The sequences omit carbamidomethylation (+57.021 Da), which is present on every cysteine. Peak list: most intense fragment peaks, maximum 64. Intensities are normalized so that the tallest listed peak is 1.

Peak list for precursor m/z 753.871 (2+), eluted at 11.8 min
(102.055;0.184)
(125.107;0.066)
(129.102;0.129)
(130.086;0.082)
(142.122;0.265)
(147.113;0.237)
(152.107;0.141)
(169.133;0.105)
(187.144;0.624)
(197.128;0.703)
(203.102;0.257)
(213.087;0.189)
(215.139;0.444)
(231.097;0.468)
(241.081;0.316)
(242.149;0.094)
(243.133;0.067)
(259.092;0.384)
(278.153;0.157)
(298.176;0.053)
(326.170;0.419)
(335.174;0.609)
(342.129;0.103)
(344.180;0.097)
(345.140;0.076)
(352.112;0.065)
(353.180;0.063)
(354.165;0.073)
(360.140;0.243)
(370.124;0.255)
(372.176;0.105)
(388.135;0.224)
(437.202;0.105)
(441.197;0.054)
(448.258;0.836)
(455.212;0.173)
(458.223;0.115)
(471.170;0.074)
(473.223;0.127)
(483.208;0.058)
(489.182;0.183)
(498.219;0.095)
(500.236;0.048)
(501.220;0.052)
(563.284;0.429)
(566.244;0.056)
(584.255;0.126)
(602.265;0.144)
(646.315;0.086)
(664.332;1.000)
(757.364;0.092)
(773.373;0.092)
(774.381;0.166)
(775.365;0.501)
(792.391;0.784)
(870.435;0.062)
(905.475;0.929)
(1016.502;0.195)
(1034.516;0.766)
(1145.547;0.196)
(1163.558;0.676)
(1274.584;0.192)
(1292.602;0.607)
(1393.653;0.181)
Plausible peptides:
  LTEEELQTDLGMK | near certain, 99%
PTMs: none
Molecular formula: C63H107N15O25S
Matched intensity: 91%
Cleavages seen: 12 of 12
Residues the ladder does not order: none
Marked peaks: imm(E) (102.055), y1-H2O+ (129.102), y1-NH3+ (130.086), y1+ (147.113), a2+ (187.144), b2-H2O+ (197.128), int(TE-CO) (203.102), int(TE-H2O) (213.087), b2+ (215.139), int(TE) (231.097), int(EE-H2O) (241.081), int(LQ) (242.149), int(EL) (243.133), int(EE) (259.092), y2+ (278.153), b3-H2O+ (326.170), y3+ (335.174), int(TEE-H2O) (342.129), b3+ (344.180), int(QTD) (345.140), int(EEL-H2O) (354.165), int(TEE) (360.140), int(EEE-H2O) (370.124), int(EEL) (372.176), int(EEE) (388.135), y4+ (448.258), b4-H2O+ (455.212), int(LQTD) (458.223), b4+ (473.223), int(TEEE) (489.182), int(EELQ) (500.236), int(EEEL) (501.220), y5+ (563.284), b5-H2O+ (584.255), b5+ (602.265), y6-H2O+ (646.315), y6+ (664.332), y7-H2O+ (774.381), y7-NH3+ (775.365), y7+ (792.391), y8+ (905.475), y9-H2O+ (1016.502), y9+ (1034.516), y10-H2O+ (1145.547), y10+ (1163.558), y11-H2O+ (1274.584), y11+ (1292.602), y12+ (1393.653)

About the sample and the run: Digestion protease: trypsin. Instrument for these spectra: Orbitrap Fusion Lumos.